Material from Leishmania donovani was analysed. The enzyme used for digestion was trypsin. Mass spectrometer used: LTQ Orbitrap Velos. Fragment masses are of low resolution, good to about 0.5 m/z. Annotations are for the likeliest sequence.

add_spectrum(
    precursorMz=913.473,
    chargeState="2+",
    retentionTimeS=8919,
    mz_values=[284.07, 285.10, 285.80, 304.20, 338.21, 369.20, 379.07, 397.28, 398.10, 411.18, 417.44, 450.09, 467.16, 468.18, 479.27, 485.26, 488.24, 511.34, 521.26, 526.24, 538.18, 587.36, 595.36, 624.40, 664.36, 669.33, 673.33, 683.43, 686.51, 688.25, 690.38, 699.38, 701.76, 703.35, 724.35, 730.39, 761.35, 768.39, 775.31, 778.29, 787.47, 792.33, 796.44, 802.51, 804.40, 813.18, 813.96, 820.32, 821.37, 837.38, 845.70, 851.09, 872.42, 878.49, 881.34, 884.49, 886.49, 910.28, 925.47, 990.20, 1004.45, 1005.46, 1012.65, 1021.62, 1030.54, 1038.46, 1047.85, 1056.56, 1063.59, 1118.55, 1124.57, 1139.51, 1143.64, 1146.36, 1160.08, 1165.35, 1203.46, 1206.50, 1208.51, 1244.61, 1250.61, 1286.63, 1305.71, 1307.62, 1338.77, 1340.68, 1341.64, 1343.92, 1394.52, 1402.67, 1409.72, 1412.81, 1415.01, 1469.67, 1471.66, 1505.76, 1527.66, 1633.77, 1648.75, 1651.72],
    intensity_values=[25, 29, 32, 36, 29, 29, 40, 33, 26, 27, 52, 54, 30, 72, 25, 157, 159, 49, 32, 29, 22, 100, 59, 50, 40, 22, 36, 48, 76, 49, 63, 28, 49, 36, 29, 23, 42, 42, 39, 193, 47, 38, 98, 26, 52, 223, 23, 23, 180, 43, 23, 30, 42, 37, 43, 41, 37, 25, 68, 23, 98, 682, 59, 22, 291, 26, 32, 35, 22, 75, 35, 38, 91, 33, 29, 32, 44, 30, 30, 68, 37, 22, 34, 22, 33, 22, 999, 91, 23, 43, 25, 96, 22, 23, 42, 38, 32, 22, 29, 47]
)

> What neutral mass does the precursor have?
1824.931 Da, i.e. (m/z − 1.00728) × 2.

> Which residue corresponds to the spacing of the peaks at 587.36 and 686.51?
The peaks are 99.15 apart, matching valine (V) with residue mass 99.07.

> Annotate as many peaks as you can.
  304.20 y2
  488.24 y4
  587.36 y5
  686.51 y6
  787.47 y7
  1030.54 y9
  1143.64 y10
  1244.61 y11
  1341.64 y12
  1412.81 y13
  813.18 y15++
  485.26 b5
  683.43 b7
  796.44 b8
  925.47 b9
  1338.77 b13
  1409.72 b14
  884.49 y8-NH3
  1012.65 y9-H2O
  467.16 b5-H2O
  468.18 b5-NH3
  778.29 b8-H2O
  1505.76 b15-NH3
  1633.77 b16-H2O
  768.39 a8

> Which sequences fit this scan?
SNPDAPTLENTVVALER
Assignment confidence: near certain

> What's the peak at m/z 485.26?
The m/z 485.26 peak is b5, meaning the first 5 residues (SNPDA), charge 1+.

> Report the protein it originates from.
oligopeptidase A (CGC21_18525, A0A504Y8T0), residues 47 to 63; number of other genes with the same peptide: 3.

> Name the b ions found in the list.
b5, b7, b8, b9, b13 and b14.